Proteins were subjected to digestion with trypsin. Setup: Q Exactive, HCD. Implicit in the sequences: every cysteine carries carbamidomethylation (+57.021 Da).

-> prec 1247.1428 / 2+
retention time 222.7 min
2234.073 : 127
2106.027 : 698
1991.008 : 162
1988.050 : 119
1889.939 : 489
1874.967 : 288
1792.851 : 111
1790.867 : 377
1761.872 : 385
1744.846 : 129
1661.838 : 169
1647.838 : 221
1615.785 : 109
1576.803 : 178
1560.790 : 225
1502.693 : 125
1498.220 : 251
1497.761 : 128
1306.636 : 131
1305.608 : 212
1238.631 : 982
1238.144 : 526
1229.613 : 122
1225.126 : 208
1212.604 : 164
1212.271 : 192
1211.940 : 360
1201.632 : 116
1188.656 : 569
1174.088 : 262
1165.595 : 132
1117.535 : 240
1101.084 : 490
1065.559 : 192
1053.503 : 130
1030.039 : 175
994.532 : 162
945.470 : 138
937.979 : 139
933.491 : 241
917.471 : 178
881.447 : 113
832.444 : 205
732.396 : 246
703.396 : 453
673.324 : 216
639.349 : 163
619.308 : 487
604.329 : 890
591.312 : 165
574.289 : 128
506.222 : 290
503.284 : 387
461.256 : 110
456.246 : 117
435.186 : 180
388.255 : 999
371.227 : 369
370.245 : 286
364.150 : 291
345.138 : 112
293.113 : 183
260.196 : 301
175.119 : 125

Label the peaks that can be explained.
y2	260.196
b2	293.113
internal TDQ	345.138
b3	364.150
y3-H2O	370.245
y3-NH3	371.227
y3	388.255
b4	435.186
y4	503.284
b5	506.222
a6	591.312
y5	604.329
b6	619.308
y6	703.396
b7	732.396
y7	832.444
y15²⁺	881.447
b9	917.471
y8	933.491
y16²⁺	937.979
b17²⁺	945.470
y17²⁺	994.532
y18²⁺	1030.039
b19²⁺	1053.503
y19²⁺	1065.559
y20²⁺	1101.084
b20²⁺	1117.535
y21²⁺	1165.595
b21²⁺	1174.088
y10	1188.656
precursor-H2O²⁺	1238.144
precursor-NH3²⁺	1238.631
b12	1305.608
b14	1560.790
y13	1576.803
y14	1647.838
b15	1661.838
y15-NH3	1744.846
y15	1761.872
b16	1790.867
y16	1874.967
b17	1889.939
y17	1988.050
b18	1991.008
b19	2106.027
b20	2234.073

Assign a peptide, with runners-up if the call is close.
YEAAALLNACLDRVTEVTDQLK
Assignment confidence: high

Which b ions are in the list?
b2, b3, b4, b5, b6, b7, b9, b12, b14, b15, b16, b17, b18, b19, b20 and b21.

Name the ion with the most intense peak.
The ion y3 accounts for m/z 388.255: the last 3 residues (QLK), charge 1+.

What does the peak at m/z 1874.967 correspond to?
Assignment for m/z 1874.967: y16, i.e. the last 16 residues (LNACLDRVTEVTDQLK), charge 1+.

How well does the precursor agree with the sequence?
The m/z should be 1247.1363 in theory, so the error is +5.2 ppm.